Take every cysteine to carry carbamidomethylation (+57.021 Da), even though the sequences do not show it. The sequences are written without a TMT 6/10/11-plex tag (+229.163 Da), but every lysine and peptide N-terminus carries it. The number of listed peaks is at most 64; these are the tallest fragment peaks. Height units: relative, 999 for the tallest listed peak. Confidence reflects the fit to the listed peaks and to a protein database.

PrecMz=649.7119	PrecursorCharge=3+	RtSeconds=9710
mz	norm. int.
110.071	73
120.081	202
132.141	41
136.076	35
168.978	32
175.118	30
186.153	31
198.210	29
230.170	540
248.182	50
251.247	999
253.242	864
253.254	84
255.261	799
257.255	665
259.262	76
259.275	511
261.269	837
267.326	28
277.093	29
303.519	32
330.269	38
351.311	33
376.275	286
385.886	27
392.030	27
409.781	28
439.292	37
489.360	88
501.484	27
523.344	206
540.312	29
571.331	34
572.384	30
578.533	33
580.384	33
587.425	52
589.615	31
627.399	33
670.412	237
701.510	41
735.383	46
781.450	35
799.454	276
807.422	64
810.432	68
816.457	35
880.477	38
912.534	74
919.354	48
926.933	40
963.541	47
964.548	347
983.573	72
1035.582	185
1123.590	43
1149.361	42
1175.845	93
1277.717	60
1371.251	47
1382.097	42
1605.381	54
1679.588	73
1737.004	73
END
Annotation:
y1	376.275
y2	523.344
y3	670.412
y4	799.454
y5	912.534
y6	983.573
b1	587.425
b4	964.548
b5	1035.582
b7	1277.717
y4-18	781.450
imm F	120.081
intact tag	230.170
Rank 1: KFDDAIEFFK (confidence 0.99)
PTMs: only the fixed ones
Monoisotopic mass: 1946.1122 Da
Bond coverage: 7 of 9
Protein: Uncharacterized protein (MGAL_10B053203, A0A8B6FKL3)
Protein positions: 351-360
Organism: Mytilus galloprovincialis
Measured neutral mass: 1946.114 Da

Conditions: Biological source: Mytilus galloprovincialis. The peptides result from digestion with trypsin. The peptides were measured on LTQ Orbitrap Elite.